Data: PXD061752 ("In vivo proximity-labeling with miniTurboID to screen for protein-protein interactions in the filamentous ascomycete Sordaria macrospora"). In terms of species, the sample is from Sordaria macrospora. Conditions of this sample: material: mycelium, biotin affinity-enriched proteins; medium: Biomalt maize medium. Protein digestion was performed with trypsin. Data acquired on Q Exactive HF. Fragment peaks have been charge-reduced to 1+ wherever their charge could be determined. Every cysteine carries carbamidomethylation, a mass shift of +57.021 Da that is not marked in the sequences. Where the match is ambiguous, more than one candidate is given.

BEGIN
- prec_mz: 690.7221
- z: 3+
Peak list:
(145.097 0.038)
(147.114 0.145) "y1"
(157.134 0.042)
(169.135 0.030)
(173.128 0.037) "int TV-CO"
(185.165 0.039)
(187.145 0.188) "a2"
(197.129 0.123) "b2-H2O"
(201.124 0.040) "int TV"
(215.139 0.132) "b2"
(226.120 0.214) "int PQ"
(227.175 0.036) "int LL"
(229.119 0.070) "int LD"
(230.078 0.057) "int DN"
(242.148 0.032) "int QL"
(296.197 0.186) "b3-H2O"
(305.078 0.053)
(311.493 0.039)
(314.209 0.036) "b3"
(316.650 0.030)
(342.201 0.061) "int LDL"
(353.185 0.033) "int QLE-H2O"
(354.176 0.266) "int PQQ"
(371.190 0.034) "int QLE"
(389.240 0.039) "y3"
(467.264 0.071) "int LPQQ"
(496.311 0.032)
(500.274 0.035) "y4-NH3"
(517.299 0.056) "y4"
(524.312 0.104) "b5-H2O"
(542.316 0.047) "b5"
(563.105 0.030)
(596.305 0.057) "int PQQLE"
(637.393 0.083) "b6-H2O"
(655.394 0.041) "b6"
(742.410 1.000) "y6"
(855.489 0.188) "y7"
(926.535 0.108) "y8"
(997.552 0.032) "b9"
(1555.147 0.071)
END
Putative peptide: LTVLDLLDNFALPQQLEK
Conf.: near certain
Molecular formula: C95H156N22O29; Bond coverage: 11 of 17; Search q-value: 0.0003; From protein: Glycerophosphocholine acyltransferase 1 (SMACR_04014, A0A8S8ZKQ5)